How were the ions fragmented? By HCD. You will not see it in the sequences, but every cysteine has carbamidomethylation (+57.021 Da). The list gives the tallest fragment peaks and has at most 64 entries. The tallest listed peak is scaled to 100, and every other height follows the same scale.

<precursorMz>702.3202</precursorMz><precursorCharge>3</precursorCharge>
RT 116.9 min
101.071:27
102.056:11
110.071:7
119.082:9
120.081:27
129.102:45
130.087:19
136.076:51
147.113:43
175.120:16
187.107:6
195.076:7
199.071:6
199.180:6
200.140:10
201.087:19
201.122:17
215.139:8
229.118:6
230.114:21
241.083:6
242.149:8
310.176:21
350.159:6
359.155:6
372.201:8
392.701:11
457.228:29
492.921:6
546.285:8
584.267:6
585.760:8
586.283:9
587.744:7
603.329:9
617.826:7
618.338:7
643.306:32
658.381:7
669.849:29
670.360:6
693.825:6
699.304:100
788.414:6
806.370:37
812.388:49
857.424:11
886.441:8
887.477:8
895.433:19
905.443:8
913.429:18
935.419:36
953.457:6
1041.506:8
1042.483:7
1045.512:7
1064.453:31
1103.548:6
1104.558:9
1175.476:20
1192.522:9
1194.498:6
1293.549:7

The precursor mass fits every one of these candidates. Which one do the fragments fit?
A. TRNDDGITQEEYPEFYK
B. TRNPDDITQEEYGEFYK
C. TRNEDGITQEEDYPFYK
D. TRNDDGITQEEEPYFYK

The answer is B. Matched b and y fragment ions: 4 for A, 17 for B, 3 for C and 3 for D.

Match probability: 99%
Marked peaks:
y1: 147.11
y2: 310.18
y4: 586.28
y5: 643.31
y6: 806.37
y7: 935.42
y8: 1064.45
y9: 1192.52
y10: 1293.55
b3: 372.20
b5: 584.27
b6: 699.30
b6++: 350.16
b7: 812.39
b8: 913.43
b8++: 457.23
b9: 1041.51
y1-H2O: 129.10
y1-NH3: 130.09
y9-NH3: 1175.48
b8-H2O: 895.43
int(DI-CO): 201.12
int(IT): 215.14
int(DI): 229.12
int(TQ): 230.11
int(TQE): 359.16
imm Q: 101.07
imm E: 102.06
imm F: 120.08
imm Y: 136.08